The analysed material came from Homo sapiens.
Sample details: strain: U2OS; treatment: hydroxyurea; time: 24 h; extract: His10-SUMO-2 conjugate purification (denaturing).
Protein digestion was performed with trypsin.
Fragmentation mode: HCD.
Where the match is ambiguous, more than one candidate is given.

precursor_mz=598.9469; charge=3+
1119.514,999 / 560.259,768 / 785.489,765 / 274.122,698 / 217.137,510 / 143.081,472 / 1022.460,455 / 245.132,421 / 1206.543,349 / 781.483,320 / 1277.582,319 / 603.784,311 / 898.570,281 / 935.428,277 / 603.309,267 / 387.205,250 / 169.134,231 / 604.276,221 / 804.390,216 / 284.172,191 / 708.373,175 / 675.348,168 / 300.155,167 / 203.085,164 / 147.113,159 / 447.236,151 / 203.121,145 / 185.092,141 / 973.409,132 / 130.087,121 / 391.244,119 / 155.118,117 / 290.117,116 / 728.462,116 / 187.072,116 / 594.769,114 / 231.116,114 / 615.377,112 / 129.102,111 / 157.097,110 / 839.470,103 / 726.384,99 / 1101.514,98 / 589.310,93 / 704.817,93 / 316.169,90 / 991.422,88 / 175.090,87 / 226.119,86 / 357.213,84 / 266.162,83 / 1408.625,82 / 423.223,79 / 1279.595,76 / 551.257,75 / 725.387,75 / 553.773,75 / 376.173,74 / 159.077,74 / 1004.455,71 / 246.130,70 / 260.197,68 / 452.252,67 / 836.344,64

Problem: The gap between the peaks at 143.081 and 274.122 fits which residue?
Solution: The interval measures 131.041 and matches methionine (M), residue mass 131.040.

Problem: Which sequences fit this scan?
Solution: [+43.0058]-VMLMASPSMEDLYHK
Reliability: secure, 99%
Other contenders: none

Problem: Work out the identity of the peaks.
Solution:
129.10: y1-H2O
130.09: y1-NH3
143.08: b1
147.11: y1
157.10: int SP-CO
159.08: int AS
175.09: int MA-CO
185.09: int SP
203.09: int MA
217.14: int ML-CO
245.13: int ML
246.13: a2
266.16: y2-H2O
274.12: b2
284.17: y2
290.12: int MAS
316.17: int LMA
376.17: int MLM
387.21: b3
447.24: y3
551.26: y9-H2O++
560.26: y9++
594.77: y10-H2O++
675.35: y5
704.82: y12++
804.39: y6
935.43: y7
1004.46: y8-H2O
1022.46: y8
1119.51: y9
1206.54: y10
1277.58: y11
1408.63: y12

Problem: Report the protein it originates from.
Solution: Cell division cycle and apoptosis regulator protein 1 (CCAR1, Q8IX12), residues 449 to 463.

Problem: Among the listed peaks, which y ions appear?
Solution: y1, y2, y3, y5, y6, y7, y8, y9, y10, y11 and y12.

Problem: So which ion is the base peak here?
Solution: At m/z 1119.514 the ion is y9, which denotes the last 9 residues (PSMEDLYHK), charge 1+.